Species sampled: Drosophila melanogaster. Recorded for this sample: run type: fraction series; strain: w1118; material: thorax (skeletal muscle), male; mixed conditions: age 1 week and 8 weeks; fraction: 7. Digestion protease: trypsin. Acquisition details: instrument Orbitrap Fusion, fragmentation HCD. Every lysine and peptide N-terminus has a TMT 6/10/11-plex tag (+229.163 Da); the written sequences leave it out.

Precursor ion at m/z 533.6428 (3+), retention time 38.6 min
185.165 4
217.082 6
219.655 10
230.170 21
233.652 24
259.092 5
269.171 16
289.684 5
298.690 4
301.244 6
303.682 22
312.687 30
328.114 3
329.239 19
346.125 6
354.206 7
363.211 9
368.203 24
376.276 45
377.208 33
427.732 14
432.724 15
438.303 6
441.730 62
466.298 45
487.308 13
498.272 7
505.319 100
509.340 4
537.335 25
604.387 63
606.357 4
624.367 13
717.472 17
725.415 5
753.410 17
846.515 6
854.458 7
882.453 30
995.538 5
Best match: VHASEELVEK
Match probability: 99%
Also possible: n/a
PTMs: only the fixed ones; Calculated mass: 1597.9081 Da; Precursor error: -1.0 ppm; Protein: General odorant-binding protein 99b (Obp99b, Q9VAI6); Species: Drosophila melanogaster; Neutral mass: 1597.907 Da; Residues whose order the peaks leave open: none
Peaks accounted for:
376.276 → y(1)
505.319 → y(2)
604.387 → y(3)
717.472 → y(4)
846.515 → y(5)
329.239 → b(1)
466.298 → b(2)
233.652 → b(2)²⁺
537.335 → b(3)
269.171 → b(3)²⁺
624.367 → b(4)
312.687 → b(4)²⁺
753.410 → b(5)
377.208 → b(5)²⁺
882.453 → b(6)
441.730 → b(6)²⁺
995.538 → b(7)
498.272 → b(7)²⁺
487.308 → y(2)-H2O
606.357 → b(4)-H2O
303.682 → b(4)-H2O²⁺
368.203 → b(5)-H2O²⁺
432.724 → b(6)-H2O²⁺
301.244 → a(1)
438.303 → a(2)
509.340 → a(3)
725.415 → a(5)
854.458 → a(6)
217.082 → int SE
259.092 → int EE
328.114 → int SEE-H2O
346.125 → int SEE
230.170 → tag ion